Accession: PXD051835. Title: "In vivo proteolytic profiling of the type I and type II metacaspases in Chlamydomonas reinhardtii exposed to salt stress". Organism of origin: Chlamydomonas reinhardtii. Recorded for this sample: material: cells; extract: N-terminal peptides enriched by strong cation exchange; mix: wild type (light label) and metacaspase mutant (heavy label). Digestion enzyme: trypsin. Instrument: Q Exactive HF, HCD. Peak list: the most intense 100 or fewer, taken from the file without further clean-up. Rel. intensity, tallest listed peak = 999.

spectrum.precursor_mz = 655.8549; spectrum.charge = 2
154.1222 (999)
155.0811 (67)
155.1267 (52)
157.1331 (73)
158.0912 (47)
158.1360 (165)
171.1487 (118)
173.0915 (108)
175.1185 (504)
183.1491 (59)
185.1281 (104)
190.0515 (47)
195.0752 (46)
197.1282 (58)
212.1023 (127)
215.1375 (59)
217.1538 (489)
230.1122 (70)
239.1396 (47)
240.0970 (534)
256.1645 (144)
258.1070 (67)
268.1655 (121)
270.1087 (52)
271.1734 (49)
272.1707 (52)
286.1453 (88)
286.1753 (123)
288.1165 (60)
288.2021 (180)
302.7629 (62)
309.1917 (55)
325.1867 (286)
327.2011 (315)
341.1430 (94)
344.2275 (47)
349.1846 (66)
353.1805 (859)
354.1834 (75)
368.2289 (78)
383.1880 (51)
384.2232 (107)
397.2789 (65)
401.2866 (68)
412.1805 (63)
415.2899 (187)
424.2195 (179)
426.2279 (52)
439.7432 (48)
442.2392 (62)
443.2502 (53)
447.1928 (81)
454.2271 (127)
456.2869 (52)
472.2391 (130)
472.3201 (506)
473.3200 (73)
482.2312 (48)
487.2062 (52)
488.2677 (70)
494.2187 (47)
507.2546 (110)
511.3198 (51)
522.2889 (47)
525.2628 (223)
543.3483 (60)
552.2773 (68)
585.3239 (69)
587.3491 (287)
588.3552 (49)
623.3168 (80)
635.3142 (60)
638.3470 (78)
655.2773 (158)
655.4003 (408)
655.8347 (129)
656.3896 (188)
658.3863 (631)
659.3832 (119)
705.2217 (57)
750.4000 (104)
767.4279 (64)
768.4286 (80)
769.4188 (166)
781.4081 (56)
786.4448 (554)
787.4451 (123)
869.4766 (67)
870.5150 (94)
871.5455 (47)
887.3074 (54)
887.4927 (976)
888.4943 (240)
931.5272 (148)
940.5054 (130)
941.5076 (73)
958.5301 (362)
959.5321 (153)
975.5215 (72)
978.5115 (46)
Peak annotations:
AT-H2O internal: 155.0811
LA-CO internal: 157.1331
y1-NH3: 158.0912
AT internal: 173.0915
y1: 175.1185
LA internal: 185.1281
a2: 212.1023
TQ internal: 230.1122
b2: 240.0970
ADA internal: 258.1070
LAT-H2O internal: 268.1655
y2-NH3: 271.1734
LAT internal: 286.1753
y2: 288.2021
a3: 325.1867
b3: 353.1805
b3 isotope: 354.1834
y3: 401.2866
b4: 424.2195
y4: 472.3201
y4 isotope: 473.3200
b5-H2O: 507.2546
b5: 525.2628
y5: 587.3491
y5 isotope: 588.3552
b6-H2O: 635.3142
y6: 658.3863
y7-H2O: 768.4286
y7-NH3: 769.4188
y7: 786.4448
y7 isotope: 787.4451
y8-H2O: 869.4766
y8: 887.4927
y8 isotope: 888.4943
y9: 958.5301
y9 isotope: 959.5321
Likeliest peptide: (pyro)-QQLATQADAIIR (confidence 99%)
Molecular formula: C56H95N17O19; Theoretical neutral mass: 1309.6990 Da; Mass error: -2.9 ppm; Bond coverage: 10 of 11; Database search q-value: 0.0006; From protein: Proteome of basal body protein 15 (POB15, A0A2K3DDJ2); Species: Chlamydomonas reinhardtii; Order taken from the database: Q1-Q2